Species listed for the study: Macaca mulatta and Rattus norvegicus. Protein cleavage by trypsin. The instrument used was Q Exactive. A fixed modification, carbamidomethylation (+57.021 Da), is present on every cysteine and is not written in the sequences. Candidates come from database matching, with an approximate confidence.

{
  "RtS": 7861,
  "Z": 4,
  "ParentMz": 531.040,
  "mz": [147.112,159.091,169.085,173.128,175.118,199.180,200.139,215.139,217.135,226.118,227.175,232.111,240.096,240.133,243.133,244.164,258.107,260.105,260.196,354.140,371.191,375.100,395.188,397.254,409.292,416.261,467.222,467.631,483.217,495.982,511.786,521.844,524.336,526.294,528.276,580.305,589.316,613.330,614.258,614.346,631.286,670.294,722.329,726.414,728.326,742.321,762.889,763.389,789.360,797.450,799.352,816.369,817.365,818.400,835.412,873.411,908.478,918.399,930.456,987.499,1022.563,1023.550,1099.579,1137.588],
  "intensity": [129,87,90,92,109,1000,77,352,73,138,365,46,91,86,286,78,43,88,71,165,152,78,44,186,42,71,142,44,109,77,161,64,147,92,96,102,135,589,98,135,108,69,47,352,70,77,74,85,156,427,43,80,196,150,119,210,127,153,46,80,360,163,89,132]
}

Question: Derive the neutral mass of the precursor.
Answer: Evaluating 4 × (m/z − 1.00728) gives 2120.131 Da.

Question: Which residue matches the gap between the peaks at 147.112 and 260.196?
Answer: The match is leucine or isoleucine (L/I): gap 113.084, residue mass 113.084.

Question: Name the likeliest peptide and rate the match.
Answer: LILEQMQKDPQALSEHLK, 0.99

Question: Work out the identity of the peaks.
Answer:
- y1, 147.112
- a2, 199.180
- internal LE-CO, 215.139
- internal PQ, 226.118
- b2, 227.175
- internal QM-CO, 232.111
- internal EQ-H2O, 240.096
- internal LE, 243.133
- internal EQ, 258.107
- internal QM, 260.105
- y2, 260.196
- internal SEH, 354.140
- internal LEQ, 371.191
- y3, 397.254
- internal LSEH, 467.222
- y9 2+, 511.786
- y4, 526.294
- y5, 613.330
- y6, 726.414
- y13 2+, 762.889
- y13 2+ isotope, 763.389
- y7, 797.450
- y14-NH3 2+, 818.400
- y8-NH3, 908.478
- y9, 1022.563
- b9, 1099.579
- y10, 1137.588